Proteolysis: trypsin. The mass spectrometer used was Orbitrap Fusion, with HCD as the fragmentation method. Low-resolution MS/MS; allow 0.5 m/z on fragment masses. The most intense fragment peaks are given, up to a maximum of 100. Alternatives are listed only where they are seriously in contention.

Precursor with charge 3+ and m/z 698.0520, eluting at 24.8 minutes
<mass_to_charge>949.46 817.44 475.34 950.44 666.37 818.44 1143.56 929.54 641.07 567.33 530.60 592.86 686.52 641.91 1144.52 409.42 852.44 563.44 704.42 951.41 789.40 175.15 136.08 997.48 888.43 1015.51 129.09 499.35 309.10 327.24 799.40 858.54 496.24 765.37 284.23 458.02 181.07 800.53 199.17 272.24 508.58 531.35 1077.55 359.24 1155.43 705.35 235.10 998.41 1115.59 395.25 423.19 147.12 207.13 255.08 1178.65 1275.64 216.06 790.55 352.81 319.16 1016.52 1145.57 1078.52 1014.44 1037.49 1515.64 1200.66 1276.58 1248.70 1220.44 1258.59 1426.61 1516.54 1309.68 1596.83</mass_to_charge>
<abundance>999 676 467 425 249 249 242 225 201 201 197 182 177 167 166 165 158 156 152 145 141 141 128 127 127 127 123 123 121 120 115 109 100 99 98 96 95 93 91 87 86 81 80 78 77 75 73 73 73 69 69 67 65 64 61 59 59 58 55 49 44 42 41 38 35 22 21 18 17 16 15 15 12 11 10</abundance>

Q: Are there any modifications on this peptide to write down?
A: None to report.

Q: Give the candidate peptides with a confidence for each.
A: {"EHRPALLPTQPSVVAHSPR": "99%"}

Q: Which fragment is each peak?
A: 175.15 (y1); 255.08 (y2-17); 272.24 (y2); 284.23 (y5^2); 352.81 (b6^2); 359.24 (y3); 395.25 (a3); 409.42 (b7^2); 423.19 (b3); 475.34 (y9^2); 496.24 (y4); 499.35 (b9-18^2); 508.58 (b9^2); 563.44 (b10-18^2); 567.33 (y5); 666.37 (y6); 704.42 (b6); 705.35 (b6 iso1); 765.37 (y7); 799.40 (b7-18 or b15^2); 817.44 (b7); 818.44 (b7 iso1); 852.44 (y8); 858.54 (b16-18^2); 949.46 (y9); 950.44 (y9 iso1); 1015.51 (b9); 1016.52 (b9 iso1); 1077.55 (y10); 1078.52 (y10 iso1); 1143.56 (b10); 1144.52 (b10 iso1); 1178.65 (y11); 1275.64 (y12); 1276.58 (y12 iso1); 1309.68 (b12-18); 1596.83 (b15)

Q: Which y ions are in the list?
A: y1, y2, y3, y4, y5, y6, y7, y8, y9, y10, y11 and y12.